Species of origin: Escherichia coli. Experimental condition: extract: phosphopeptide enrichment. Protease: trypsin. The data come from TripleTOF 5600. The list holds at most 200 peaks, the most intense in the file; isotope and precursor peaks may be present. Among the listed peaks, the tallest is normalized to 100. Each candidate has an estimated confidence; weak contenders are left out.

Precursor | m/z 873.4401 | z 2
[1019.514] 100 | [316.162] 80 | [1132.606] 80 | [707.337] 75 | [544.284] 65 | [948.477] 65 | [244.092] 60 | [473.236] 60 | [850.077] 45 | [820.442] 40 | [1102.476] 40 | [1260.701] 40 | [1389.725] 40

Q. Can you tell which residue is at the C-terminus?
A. K = lysine.

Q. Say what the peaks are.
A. 473.236 y4, 707.337 y6 +YA, 948.477 y8 +QL, 1019.514 y9 +A, 1132.606 y10 +L, 1389.725 y12 +EQ, 244.092 b2 +DQ

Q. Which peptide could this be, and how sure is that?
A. DQLEQLAQLYADPNK
Confidence: 99%

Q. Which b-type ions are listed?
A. b2.

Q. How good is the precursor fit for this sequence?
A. Compared with the calculated m/z (873.4389), the error amounts to +1.4 ppm.

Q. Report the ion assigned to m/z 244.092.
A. For m/z 244.092, the assignment is b2: the first 2 residues (DQ), charge 1+.